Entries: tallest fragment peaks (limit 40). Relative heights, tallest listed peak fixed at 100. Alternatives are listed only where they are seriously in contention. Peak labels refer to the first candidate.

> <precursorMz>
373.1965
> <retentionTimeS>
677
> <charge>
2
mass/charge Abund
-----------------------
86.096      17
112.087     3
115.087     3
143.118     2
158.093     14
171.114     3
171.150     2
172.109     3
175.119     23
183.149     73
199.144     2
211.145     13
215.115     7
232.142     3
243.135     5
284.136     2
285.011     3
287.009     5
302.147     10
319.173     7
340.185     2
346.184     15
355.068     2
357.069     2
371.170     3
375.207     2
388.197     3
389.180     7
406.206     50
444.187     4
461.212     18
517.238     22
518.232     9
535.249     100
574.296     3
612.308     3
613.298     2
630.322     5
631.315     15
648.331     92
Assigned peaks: 175.119 is y1; 232.142 is y2; 319.173 is y3; 406.206 is y4; 535.249 is y5; 648.331 is y6; 211.145 is b2; 340.185 is b3; 158.093 is y1-NH3; 215.115 is y2-NH3; 302.147 is y3-NH3; 388.197 is y4-H2O; 389.180 is y4-NH3; 517.238 is y5-H2O; 630.322 is y6-H2O; 183.149 is a2; 243.135 is internal-LE; 86.096 is imm L/I; 112.087 is imm R-NH3
Likeliest peptide: PLESSGR
Certainty: near certain
Molecular formula: C30H52N10O12 | Precursor error: +2.5 ppm | Share of listed intensity explained: 81% | Backbone bonds with an ion: 6 of 6 | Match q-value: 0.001 | Neutral mass: 744.378 Da | Stretches of unproven order: none

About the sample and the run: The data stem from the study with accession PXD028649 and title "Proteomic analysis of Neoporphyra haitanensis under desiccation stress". This sample is of Pyropia haitanensis origin. Experimental condition: material: thalli; treatment: desiccation to 5% relative water content. Peptides were produced with trypsin as the protease. Fragmentation was carried out by HCD, with Orbitrap Fusion Lumos as the instrument.